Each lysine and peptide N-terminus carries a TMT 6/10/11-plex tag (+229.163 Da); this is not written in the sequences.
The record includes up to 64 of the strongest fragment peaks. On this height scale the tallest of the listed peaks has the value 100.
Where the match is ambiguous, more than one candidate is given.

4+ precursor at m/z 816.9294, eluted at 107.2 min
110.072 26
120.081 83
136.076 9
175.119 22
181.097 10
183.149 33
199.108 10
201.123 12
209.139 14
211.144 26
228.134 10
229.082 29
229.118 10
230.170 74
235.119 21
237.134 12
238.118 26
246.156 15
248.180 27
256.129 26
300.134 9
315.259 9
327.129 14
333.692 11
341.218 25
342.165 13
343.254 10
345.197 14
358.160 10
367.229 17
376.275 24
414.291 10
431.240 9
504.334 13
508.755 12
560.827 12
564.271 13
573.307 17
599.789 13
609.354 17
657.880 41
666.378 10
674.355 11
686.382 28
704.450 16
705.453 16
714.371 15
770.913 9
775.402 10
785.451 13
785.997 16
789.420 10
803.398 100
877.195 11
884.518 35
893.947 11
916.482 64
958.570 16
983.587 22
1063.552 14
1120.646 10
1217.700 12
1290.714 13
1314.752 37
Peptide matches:
1. VEDTEIFSTELDASAIPPHVVVPLTEAR, probability 99%
Mods: only the fixed ones | Molecular formula: C143[13C]4H235N34[15N]O48 | Calculated monoisotopic mass: 3263.7128 Da | Precursor mass error: -7.4 ppm | Explained intensity: 62%
Peak labels: 110.072 is Imm-H | 120.081 is Imm-F | 175.119 is y1 | 183.149 is internal IP-CO | 201.123 is internal LD-CO | 209.139 is internal HV-CO | 211.144 is internal IP | 229.118 is internal LD | 230.170 is tag ion | 235.119 is internal PH | 237.134 is internal HV | 246.156 is y2 | 358.160 is internal ELD | 431.240 is internal PPHV | 560.827 is y10++ | 573.307 is b3 | 609.354 is y11++ | 657.880 is y12++ | 674.355 is b4 | 686.382 is y6 | 775.402 is a5 | 785.451 is y7 | 803.398 is b5 | 884.518 is y8 | 916.482 is b6 | 983.587 is y9 | 1063.552 is b7 | 1120.646 is y10 | 1217.700 is y11 | 1314.752 is y12

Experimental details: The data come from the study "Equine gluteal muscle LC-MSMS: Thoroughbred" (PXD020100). Taxonomy: Equus caballus. Enzyme: trypsin. Which instrument? Q Exactive HF.